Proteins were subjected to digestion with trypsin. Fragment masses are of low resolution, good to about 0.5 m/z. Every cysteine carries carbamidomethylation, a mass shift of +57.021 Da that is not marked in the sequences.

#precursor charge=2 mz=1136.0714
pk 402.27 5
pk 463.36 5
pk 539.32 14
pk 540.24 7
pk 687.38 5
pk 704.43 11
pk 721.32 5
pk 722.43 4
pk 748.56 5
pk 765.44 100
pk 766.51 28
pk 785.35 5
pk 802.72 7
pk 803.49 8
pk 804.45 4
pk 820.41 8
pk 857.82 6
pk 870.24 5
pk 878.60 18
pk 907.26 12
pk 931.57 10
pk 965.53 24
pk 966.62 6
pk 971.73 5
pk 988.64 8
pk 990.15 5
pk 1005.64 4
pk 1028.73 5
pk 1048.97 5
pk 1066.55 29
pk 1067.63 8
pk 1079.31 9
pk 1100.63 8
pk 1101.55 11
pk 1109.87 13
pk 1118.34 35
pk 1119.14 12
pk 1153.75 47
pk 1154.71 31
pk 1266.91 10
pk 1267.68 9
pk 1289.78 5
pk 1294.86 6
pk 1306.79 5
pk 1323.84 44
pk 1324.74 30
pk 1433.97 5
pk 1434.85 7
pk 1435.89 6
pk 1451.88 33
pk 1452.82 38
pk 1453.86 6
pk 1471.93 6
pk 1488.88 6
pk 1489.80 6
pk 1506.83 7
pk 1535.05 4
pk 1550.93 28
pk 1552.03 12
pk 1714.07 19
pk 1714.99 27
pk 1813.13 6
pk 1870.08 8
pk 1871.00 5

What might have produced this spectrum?
1) NTNEVYVQGLSTSLPEHVQR, probability 99%

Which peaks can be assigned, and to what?
y3+ = 402.27, y4+ = 539.32, y6+ = 765.44, y7+ = 878.60, y8+ = 965.53, y9+ = 1066.55, y10+ = 1153.75, y11+ = 1266.91, y12+ = 1323.84, y13+ = 1451.88, y14+ = 1550.93, y15+ = 1714.07, y15++ = 857.82, y16+ = 1813.13, y16++ = 907.26, y17++ = 971.73, y18++ = 1028.73, y19++ = 1079.31, b6+ = 721.32, b7+ = 820.41, b9+ = 1005.64, b14+ = 1506.83, b17+ = 1870.08, y6-NH3+ = 748.56, y13-H2O+ = 1433.97, y13-NH3+ = 1434.85, b6-NH3+ = 704.43, b7-NH3+ = 803.49, b8-NH3+ = 931.57, b9-NH3+ = 988.64, b10-H2O+ = 1100.63, b10-NH3+ = 1101.55, b12-NH3+ = 1289.78, b14-H2O+ = 1488.88, b14-NH3+ = 1489.80, b16-H2O+ = 1714.99, y6+ isotope = 766.51, b7-NH3+ isotope = 804.45, y8+ isotope = 966.62, y9+ isotope = 1067.63, y10+ isotope = 1154.71, y12+ isotope = 1324.74, y13-NH3+ isotope = 1435.89, y13+ isotope = 1452.82, y14+ isotope = 1552.03, b17+ isotope = 1871.00

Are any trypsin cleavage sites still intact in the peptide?
No site was missed.

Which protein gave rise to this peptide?
tRNA uridine 5-carboxymethylaminomethyl modification enzyme MnmG (mnmG, A6QKK1), residues 300 to 319.

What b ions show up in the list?
b6, b7, b9, b14 and b17.

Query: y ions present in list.
y3, y4, y6, y7, y8, y9, y10, y11, y12, y13, y14, y15, y16, y17, y18 and y19.